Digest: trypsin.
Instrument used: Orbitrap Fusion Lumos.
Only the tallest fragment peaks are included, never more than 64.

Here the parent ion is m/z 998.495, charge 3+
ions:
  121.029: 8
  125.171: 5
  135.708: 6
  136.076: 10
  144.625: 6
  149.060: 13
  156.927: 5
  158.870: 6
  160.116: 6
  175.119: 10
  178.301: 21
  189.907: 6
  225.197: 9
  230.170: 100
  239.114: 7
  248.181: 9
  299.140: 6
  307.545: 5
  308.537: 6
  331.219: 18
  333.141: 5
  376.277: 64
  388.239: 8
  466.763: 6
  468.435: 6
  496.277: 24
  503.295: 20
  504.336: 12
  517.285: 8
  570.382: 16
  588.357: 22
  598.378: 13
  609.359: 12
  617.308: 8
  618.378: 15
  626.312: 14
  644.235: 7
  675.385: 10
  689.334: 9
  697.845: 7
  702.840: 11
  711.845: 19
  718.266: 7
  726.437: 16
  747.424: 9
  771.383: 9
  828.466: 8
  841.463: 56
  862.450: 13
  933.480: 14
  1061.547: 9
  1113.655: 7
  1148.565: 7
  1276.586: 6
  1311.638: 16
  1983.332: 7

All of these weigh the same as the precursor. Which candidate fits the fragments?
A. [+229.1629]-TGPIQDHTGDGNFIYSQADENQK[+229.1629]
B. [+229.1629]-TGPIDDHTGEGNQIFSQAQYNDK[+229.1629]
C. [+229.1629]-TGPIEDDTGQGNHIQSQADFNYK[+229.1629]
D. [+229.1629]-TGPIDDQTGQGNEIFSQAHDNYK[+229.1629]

Candidate A: [+229.1629]-TGPIQDHTGDGNFIYSQADENQK[+229.1629]. Matches (b and y ions) = 15 for A, 4 for B, 4 for C and 4 for D.

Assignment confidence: 99%
Assignments:
imm(Y) 136.076
cleaved tag 230.170
int HT 239.114
b1 331.219
y1 376.277
b2 388.239
y2 504.336
a4 570.382
b4 598.378
b10-H2O++ 617.308
y3 618.378
b10++ 626.312
b12-H2O++ 702.840
b12++ 711.845
b5 726.437
y4 747.424
b6 841.463
y5 862.450
y6 933.480
y7 1061.547
y9 1311.638